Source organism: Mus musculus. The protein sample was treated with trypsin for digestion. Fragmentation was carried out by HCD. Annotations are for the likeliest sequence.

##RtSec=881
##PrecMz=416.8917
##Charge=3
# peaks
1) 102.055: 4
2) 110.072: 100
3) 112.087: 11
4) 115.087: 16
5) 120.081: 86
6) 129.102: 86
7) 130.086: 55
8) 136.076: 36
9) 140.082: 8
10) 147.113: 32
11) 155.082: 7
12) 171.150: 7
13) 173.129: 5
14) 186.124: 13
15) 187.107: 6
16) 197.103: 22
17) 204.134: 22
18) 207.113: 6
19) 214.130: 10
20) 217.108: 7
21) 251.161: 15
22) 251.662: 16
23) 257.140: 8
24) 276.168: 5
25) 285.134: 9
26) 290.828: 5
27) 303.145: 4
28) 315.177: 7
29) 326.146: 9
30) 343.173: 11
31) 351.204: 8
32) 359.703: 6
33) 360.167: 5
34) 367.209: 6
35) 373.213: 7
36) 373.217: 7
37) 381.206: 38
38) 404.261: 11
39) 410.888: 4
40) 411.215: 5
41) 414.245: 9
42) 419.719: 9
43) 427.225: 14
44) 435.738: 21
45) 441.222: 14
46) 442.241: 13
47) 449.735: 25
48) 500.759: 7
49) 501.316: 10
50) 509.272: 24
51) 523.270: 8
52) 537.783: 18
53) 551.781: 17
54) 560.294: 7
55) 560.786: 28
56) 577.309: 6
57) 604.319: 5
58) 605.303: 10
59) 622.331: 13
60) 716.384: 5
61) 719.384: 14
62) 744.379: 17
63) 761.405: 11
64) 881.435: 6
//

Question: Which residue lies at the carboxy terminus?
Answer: Residue: lysine (K).

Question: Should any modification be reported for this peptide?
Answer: No.

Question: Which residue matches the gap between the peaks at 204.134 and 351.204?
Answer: Taking the difference yields 147.070, in agreement with phenylalanine (F), residue mass 147.068.

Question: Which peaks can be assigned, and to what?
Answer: 102.055 = imm. E; 110.072 = imm. H; 112.087 = imm. R-NH3; 120.081 = imm. F; 129.102 = y1-H2O+; 130.086 = y1-NH3+; 136.076 = imm. Y; 147.113 = y1+; 186.124 = y2-H2O+; 187.107 = y2-NH3+; 197.103 = b2-NH3+; 204.134 = y2+; 214.130 = b2+; 257.140 = int. HF-CO; 285.134 = int. HF; 315.177 = a3+; 326.146 = b3-NH3+; 343.173 = b3+; 351.204 = y3+; 381.206 = b6++; 410.888 = p-H2O+++; 411.215 = p-NH3+++; 414.245 = a4+; 441.222 = b7-NH3++; 442.241 = b4+; 449.735 = b7++; 509.272 = y8-H2O++; 523.270 = b8++; 551.781 = b9++; 577.309 = a5+; 605.303 = b5+; 744.379 = b6-NH3+; 761.405 = b6+; 881.435 = b7-NH3+

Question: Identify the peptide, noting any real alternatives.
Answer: GREVYRHFGK
ID confidence: very high, 99%
Next best: none

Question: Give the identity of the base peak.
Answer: m/z 110.072 is due to imm. H, that is, the immonium ion of histidine.

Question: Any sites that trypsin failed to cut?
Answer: missed=2; after R2 and R6.